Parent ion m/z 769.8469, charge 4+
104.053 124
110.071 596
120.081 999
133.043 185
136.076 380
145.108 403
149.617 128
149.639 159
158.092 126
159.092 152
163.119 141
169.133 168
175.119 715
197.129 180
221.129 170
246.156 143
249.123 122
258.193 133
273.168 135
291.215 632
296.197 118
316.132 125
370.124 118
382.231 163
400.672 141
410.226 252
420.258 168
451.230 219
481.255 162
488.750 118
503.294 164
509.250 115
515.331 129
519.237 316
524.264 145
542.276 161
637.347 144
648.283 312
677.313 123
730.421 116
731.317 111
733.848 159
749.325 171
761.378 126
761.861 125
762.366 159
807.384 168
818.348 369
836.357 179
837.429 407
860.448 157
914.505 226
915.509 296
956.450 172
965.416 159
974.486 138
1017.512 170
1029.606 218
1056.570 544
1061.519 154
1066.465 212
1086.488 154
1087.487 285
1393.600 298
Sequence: [iTRAQ4plex]-QMDETSFTMTFFGQGYSHGTC[Carbamidomethyl]VEK[iTRAQ4plex], 99%
Molecular formula: C128[13C]6H198N32[15N]2O43S3 | Intensity explained: 50% | Backbone bonds with an ion: 12 of 23 | Protein match: Saccharopine dehydrogenase-like oxidoreductase (Sccpdh, Q8R127) | Location: 330-353 | Taxon: Mus musculus | Precursor neutral mass: 3075.358 Da
Annotation: [(104.053, "imm M"), (110.071, "imm H"), (120.081, "imm F"), (133.043, "imm C(cam)"), (136.076, "imm Y"), (145.108, "intact tag"), (221.129, "FT-CO internal"), (249.123, "FT internal"), (273.168, "b1"), (291.215, "y1"), (420.258, "y2"), (519.237, "b3"), (648.283, "b4"), (731.317, "b5-H2O"), (733.848, "y12^2+"), (749.325, "b5"), (807.384, "y13^2+"), (818.348, "b6-H2O"), (836.357, "b6"), (837.429, "y6"), (965.416, "b7-H2O"), (974.486, "y7"), (1061.519, "y8"), (1066.465, "b8-H2O"), (1393.600, "b23^2+")]

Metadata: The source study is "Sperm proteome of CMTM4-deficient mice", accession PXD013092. Origin (species): Mus musculus. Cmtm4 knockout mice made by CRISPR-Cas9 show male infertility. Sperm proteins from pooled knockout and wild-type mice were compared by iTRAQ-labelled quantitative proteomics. Recorded for this sample: material: sperm; itraq mix: Cmtm4 knockout and wild type. Proteins were proteolysed with trypsin. MS/MS acquired on Q Exactive.